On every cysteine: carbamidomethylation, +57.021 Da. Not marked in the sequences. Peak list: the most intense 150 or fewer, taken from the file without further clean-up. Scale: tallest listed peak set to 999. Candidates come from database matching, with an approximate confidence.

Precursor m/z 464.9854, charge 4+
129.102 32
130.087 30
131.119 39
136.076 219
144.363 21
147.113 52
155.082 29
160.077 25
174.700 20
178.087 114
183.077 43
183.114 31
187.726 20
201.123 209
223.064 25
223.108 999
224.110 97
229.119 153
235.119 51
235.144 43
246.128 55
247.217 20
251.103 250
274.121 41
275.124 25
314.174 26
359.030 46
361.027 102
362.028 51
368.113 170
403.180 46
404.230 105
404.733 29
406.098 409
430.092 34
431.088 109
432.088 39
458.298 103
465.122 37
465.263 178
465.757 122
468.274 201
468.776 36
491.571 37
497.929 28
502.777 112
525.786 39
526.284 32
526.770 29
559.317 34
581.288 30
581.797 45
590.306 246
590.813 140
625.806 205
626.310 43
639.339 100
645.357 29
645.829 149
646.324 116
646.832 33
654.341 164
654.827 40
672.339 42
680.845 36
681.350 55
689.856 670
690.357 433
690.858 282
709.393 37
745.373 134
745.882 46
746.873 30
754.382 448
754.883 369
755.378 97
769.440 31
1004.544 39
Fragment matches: 147.113 [y1 +K] | 468.274 [y7++] | 525.786 [y8++ +D] | 590.306 [y9++ +E] | 654.341 [y10++ +Q] | 689.856 [y11++ +A] | 754.382 [y12++ +E] | 251.103 [b2 +SY] | 129.102 [y1-H2O] | 130.087 [y1-NH3] | 201.123 [y2-NH3] | 581.797 [y9-NH3++] | 645.829 [y10-NH3++] | 680.845 [y11-H2O++] | 681.350 [y11-NH3++] | 745.373 [y12-H2O++] | 746.873 [b12-H2O++] | 223.108 [a2] | 229.119 [VE internal] | 136.076 [imm. Y] | 224.110 [a2 M+1] | 468.776 [y7++ M+1] | 526.284 [y8++ M+1] | 590.813 [y9++ M+1] | 690.357 [y11++ M+1] | 690.858 [y11++ M+2] | 754.883 [y12++ M+1] | 755.378 [y12++ M+2]
Leading candidate: SYVEAQEDYLRREAK (high, 99%)
Elemental formula: C80H125N23O28
Monoisotopic mass: 1855.9064 Da
Precursor mass error: +3.3 ppm
Source protein: Nuclear receptor corepressor 2 (NCOR2, Q9Y618)
Neutral mass: 1855.912 Da

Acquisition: Sample organism: Homo sapiens. Sample conditions: strain: U2OS; extract: His10-SUMO-2 conjugate purification (denaturing). enzyme=trypsin. Fragmentation was done with HCD.